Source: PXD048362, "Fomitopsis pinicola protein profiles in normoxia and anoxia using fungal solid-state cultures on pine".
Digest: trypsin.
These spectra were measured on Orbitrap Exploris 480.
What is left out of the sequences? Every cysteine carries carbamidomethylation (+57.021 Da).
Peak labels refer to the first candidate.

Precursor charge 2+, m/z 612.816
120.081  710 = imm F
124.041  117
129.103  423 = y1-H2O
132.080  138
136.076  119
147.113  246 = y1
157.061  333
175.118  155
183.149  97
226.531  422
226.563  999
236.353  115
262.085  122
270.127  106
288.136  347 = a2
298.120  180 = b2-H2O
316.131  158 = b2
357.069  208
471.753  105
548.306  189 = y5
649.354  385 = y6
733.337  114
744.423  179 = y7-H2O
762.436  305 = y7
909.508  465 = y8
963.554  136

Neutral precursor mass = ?
The calculation (m/z − 1.00728) × 2 returns 1223.617 Da.

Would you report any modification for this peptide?
No, nothing to report.

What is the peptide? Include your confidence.
EWFLTSAKDK (99%)

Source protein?
Glucose-6-phosphate isomerase (DAEQUDRAFT_727344, A0A165Q2B2, Daedalea quercina), residues 229 to 238; it is shared, with other genes numbering 1.

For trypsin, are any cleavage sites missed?
The count is 1, after K8.

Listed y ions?
y1, y5, y6, y7 and y8.

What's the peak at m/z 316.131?
m/z 316.131 is identified as b2, representing the first 2 residues (EW), charge 1+.